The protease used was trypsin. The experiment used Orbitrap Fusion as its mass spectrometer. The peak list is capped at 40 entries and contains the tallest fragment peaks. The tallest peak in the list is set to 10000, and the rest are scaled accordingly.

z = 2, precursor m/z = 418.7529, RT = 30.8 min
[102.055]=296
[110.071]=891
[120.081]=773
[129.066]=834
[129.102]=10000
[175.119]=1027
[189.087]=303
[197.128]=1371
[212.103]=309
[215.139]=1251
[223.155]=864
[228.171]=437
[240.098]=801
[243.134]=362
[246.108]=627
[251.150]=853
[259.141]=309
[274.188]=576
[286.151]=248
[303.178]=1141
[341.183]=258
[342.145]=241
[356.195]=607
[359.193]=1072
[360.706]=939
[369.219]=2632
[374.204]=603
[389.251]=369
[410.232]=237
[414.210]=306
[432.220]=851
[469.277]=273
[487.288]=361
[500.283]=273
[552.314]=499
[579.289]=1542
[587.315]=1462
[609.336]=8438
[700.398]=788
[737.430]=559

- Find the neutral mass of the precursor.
  835.491 Da, the result of (m/z minus 1.00728) times 2.

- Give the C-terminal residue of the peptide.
  It is arginine (R).

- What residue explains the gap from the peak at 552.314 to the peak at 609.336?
  For a gap of 57.022, the match is glycine (G), with residue mass 57.021.

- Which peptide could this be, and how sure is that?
  VKGYITR (0.99)

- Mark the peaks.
  609.34 = y5, 369.22 = y6(2+), 175.12 = y1, 360.71 = y6-NH3(2+), 737.43 = y6, 552.31 = y4, 228.17 = b2, 389.25 = y3, 259.14 = y2-NH3